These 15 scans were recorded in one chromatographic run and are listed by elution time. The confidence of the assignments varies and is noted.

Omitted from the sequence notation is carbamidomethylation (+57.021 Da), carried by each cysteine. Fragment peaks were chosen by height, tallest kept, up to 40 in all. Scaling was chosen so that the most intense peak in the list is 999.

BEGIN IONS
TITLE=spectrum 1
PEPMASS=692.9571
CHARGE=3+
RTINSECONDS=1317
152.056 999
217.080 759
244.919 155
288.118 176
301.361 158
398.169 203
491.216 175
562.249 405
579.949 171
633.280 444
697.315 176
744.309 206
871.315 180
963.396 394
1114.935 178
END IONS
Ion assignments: b2+ (217.08) | b3+ (288.12) | y5+ (562.25) | y6+ (633.28) | y7-NH3+ (744.31) | y9+ (963.40)
Proposed peptides:
* TDAPANDGEATASDQAADNDK [probable]
PTMs: none; Molecular formula: C80H125N25O40; Bonds covered: 5 of 20; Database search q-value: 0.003; Taxon: Cupriavidus metallidurans; Measured neutral mass: 2075.849 Da

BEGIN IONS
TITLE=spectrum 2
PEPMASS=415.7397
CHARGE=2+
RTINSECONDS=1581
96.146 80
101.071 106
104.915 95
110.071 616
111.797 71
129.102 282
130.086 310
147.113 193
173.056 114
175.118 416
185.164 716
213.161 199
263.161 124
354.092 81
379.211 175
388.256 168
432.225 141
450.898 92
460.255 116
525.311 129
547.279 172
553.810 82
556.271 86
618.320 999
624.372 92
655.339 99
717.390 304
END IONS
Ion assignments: y1+ (175.12) | a2+ (185.16) | b2+ (213.16) | y4+ (460.26) | y5+ (547.28) | y6+ (618.32) | y7+ (717.39)
Proposed peptides:
* IVASVADR [probable]
PTMs: none; Molecular formula: C35H63N11O12; Bonds covered: 5 of 7; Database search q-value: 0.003; Taxon: Cupriavidus metallidurans; Measured neutral mass: 829.465 Da

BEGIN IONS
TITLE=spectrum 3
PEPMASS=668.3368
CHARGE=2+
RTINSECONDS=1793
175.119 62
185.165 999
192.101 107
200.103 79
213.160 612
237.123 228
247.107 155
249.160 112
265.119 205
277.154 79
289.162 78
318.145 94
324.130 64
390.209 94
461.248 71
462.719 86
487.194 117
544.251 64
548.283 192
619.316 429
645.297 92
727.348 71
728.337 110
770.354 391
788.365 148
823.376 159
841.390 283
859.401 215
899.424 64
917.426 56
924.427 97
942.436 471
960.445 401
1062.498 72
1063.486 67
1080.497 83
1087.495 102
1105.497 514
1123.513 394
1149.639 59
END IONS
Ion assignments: -
Proposed peptides: unassigned
Measured neutral mass: 1334.659 Da

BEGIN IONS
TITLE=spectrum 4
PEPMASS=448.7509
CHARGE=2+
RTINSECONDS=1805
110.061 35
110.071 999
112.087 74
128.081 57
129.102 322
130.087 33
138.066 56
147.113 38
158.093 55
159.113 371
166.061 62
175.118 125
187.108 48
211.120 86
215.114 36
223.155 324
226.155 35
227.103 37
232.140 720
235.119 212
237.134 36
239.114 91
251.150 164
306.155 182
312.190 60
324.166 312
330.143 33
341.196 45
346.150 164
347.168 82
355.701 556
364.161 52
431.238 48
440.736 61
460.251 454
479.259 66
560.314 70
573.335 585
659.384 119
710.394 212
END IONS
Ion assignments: -
Proposed peptides: unassigned
Measured neutral mass: 895.487 Da

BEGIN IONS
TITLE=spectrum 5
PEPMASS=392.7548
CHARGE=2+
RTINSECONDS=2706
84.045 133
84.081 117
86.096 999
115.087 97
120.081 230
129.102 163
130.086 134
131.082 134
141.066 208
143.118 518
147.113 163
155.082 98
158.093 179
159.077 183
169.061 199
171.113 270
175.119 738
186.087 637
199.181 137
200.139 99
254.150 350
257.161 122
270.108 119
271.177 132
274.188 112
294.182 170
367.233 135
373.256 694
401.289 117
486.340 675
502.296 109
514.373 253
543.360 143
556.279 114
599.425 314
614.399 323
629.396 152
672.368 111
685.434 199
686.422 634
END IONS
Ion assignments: Imm-L/I (86.10) | a2+ (143.12) | y1-NH3+ (158.09) | b2+ (171.11) | y1+ (175.12) | y2-NH3+ (271.18) | y3+ (401.29) | y5+ (543.36) | y6+ (614.40) | y7+ (685.43)
Proposed peptides:
* VAAAAILR [probable]
PTMs: none; Molecular formula: C35H65N11O9; Bonds covered: 5 of 7; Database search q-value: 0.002; Taxon: Cupriavidus metallidurans; Measured neutral mass: 783.495 Da

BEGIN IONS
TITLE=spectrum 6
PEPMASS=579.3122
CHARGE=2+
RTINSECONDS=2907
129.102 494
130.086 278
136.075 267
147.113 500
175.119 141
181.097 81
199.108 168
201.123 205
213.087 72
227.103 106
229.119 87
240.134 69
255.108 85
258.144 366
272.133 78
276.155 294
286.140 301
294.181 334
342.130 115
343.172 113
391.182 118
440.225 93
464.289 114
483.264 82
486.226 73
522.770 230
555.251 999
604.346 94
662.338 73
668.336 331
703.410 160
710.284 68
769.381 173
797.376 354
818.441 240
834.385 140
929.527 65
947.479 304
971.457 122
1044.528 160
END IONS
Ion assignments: y1+ (175.12) | y9++ (522.77) | y5+ (604.35) | y6+ (703.41) | b7+ (769.38) | y7+ (818.44) | y8+ (947.48) | y9+ (1044.53)
Proposed peptides:
* IPEDVQSITR [confident]
PTMs: none; Molecular formula: C49H84N14O18; Bonds covered: 7 of 9; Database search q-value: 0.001; Taxon: Cupriavidus metallidurans; Measured neutral mass: 1156.610 Da
Probable second peptide in the scan: DRAPDLEVDGEM(ox)HGDSALDEK, charge 4, m/z 579.51; its peaks: y1+ (147.11) | b2+ (272.13) | y2+ (276.16) | b3+ (343.17) | y3+ (391.18) | b4+ (440.23) | b5+ (555.25) | y6+ (662.34) | b6+ (668.34) | b7+ (797.38) | y8+ (834.39)

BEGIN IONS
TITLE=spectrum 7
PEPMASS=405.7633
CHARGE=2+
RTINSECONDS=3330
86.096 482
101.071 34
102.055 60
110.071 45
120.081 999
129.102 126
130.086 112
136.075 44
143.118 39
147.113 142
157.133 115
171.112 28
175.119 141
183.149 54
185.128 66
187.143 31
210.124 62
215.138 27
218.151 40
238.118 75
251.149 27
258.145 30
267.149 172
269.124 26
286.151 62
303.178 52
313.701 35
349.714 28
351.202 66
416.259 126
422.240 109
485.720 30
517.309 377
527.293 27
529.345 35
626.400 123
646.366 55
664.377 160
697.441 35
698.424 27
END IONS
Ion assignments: -
Proposed peptides: unknown
Measured neutral mass: 809.512 Da

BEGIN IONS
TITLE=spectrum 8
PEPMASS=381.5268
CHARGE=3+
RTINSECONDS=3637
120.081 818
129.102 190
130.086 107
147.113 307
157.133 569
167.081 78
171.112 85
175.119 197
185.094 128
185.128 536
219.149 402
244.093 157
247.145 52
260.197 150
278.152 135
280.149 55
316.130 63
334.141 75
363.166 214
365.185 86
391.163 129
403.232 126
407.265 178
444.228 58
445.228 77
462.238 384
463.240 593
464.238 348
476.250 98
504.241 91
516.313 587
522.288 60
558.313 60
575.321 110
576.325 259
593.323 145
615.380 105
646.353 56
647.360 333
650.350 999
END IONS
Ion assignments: -
Proposed peptides: no peptide assigned
Measured neutral mass: 1141.559 Da

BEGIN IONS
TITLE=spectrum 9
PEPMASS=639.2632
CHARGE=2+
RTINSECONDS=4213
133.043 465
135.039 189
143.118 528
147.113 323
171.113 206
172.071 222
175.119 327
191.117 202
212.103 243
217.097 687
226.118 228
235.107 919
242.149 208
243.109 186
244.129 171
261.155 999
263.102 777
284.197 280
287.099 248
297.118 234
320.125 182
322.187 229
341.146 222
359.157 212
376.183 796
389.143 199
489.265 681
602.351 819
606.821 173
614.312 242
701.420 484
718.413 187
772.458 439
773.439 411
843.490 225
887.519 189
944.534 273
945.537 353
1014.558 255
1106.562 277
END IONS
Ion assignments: -
Proposed peptides: none found
Measured neutral mass: 1276.512 Da

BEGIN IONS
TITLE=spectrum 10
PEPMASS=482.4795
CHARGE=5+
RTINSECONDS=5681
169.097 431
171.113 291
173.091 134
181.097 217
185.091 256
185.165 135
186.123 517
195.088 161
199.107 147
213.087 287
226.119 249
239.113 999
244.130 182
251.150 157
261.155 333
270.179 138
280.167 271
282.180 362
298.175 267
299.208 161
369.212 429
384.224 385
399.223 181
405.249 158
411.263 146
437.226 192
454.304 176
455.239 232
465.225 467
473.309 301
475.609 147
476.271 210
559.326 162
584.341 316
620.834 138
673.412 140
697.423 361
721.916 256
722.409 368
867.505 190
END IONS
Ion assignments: -
Proposed peptides: no reliable match
Measured neutral mass: 2407.361 Da

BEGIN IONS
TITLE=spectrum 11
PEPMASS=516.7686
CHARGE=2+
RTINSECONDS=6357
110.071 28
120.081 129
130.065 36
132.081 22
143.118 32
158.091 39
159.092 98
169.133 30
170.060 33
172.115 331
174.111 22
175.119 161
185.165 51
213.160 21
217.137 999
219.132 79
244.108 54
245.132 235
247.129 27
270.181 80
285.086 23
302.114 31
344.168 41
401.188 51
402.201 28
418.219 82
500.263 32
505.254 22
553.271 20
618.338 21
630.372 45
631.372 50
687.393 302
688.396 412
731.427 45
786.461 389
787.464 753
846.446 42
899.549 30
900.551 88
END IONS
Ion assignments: y1-NH3+ (158.09) | Imm-W (159.09) | y1+ (175.12) | b2+ (302.11) | y4+ (505.25) | y5+ (618.34) | y6+ (731.43) | y7+ (846.45)
Proposed peptides:
* WDLLQAMR [probable]
PTMs: none; Molecular formula: C46H73N13O12S; Bonds covered: 5 of 7; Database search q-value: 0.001; Taxon: Cupriavidus metallidurans; Measured neutral mass: 1031.523 Da
Probable second peptide in the scan: MIVGLVGWR, charge 2, m/z 515.80; its peaks: b2+ (245.13) | y3+ (418.22) | y5+ (630.37) | y6+ (687.39) | y7+ (786.46) | y8+ (899.55)

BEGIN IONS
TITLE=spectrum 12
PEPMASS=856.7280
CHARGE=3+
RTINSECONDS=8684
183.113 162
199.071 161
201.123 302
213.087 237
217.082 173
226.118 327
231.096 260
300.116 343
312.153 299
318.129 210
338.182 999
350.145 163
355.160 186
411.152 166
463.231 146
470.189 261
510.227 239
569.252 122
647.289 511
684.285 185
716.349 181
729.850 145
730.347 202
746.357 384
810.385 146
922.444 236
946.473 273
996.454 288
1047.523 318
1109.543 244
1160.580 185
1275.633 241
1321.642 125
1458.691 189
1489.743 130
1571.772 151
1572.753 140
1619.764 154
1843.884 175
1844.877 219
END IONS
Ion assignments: -
Proposed peptides: no confident match
Measured neutral mass: 2567.162 Da

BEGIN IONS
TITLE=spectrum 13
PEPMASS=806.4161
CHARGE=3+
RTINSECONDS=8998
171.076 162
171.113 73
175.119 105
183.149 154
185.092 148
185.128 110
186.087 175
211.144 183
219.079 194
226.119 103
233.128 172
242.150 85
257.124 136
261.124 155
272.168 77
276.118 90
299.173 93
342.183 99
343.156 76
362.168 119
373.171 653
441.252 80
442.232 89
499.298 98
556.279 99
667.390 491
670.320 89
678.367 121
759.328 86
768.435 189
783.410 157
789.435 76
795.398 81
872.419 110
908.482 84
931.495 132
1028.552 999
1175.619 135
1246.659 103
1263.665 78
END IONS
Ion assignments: -
Proposed peptides: unknown
Measured neutral mass: 2416.226 Da

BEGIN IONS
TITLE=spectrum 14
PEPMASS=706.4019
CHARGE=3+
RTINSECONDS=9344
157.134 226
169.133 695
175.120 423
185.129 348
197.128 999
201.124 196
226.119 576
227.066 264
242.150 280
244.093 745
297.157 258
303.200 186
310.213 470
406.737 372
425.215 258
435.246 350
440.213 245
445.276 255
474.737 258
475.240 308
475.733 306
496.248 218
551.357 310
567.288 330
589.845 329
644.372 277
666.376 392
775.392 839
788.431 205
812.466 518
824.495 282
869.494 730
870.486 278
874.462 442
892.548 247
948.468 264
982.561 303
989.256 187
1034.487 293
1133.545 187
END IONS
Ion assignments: -
Proposed peptides: no reliable match
Measured neutral mass: 2116.184 Da

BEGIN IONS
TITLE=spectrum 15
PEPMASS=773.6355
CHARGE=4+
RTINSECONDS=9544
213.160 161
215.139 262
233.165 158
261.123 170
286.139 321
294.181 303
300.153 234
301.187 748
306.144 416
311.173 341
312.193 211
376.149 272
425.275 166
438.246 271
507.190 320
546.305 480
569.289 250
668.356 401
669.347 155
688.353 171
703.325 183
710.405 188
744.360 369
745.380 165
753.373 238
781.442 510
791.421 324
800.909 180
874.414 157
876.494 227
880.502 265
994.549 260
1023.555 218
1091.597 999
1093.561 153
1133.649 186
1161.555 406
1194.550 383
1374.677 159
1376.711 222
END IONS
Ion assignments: -
Proposed peptides: unknown
Measured neutral mass: 3090.513 Da
Part of the spectrum fits: MPYDPVKDFTPITLVADVPNVLVMHPGK, charge 4, m/z 774.16; its peaks: y3+ (301.19) | y4+ (438.25) | b4+ (507.19) | y5+ (569.29) | y6+ (668.36) | y7+ (781.44) | y8+ (880.50) | y9+ (994.55) | y10+ (1091.60) | b10+ (1194.55)

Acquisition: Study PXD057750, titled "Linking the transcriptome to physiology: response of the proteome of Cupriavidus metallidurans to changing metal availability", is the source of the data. The sample was prepared from Cupriavidus metallidurans CH34. Recorded for this sample: medium: Tris-buffered mineral salt medium with sodium gluconate. Digestion: trypsin. Instrument: Orbitrap Exploris 480, HCD.